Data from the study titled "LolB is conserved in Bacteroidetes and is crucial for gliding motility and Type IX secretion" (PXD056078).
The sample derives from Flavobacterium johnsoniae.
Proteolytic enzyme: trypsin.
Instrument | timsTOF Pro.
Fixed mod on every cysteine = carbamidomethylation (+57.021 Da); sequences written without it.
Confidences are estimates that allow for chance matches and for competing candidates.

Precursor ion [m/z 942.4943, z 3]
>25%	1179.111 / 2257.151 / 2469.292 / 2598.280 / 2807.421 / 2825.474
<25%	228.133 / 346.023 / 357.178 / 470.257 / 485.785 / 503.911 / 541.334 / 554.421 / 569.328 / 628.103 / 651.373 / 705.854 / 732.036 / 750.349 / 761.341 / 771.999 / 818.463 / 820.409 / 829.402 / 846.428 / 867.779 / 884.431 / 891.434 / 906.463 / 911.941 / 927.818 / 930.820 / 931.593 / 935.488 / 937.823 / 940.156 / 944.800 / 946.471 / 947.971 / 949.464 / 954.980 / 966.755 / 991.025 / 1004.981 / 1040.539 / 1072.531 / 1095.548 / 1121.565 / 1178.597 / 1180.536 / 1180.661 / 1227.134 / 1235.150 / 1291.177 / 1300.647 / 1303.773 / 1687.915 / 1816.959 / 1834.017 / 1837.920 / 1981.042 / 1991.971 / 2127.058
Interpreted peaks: [(228.133, "b2"), (357.178, "b3"), (470.257, "b4"), (485.785, "y9-H2O(2+)"), (541.334, "a5"), (569.328, "b5"), (651.373, "y12(2+)"), (818.463, "y7"), (829.402, "b7-NH3"), (846.428, "b7"), (946.471, "b17-NH3(2+)"), (954.980, "b17(2+)"), (1095.548, "b20-H2O(2+)"), (1178.597, "y21(2+)"), (1235.150, "y22(2+)"), (1291.177, "y23-NH3(2+)"), (1687.915, "y16"), (1816.959, "y17"), (1837.920, "b16"), (2257.151, "y20"), (2469.292, "y22"), (2598.280, "y23")]
Match: NLEIVNYYESEGLKNAAVVTETIQK (0.90)
Modifications: none; Formula: C125H201N31O43; Calculated mass: 2824.4495 Da; Explained intensity: 44%; Source protein: Cobalt-zinc-cadmium resistance protein CzcA (SAMN05444388_1253, A0A1M6Y2J2); Position in protein: 1378-1402; Species: Flavobacterium johnsoniae; Measured neutral mass: 2824.461 Da; Residues whose order the peaks leave open: N1-L2, N6-Y7, S10-L13, K14-A16, V19-K25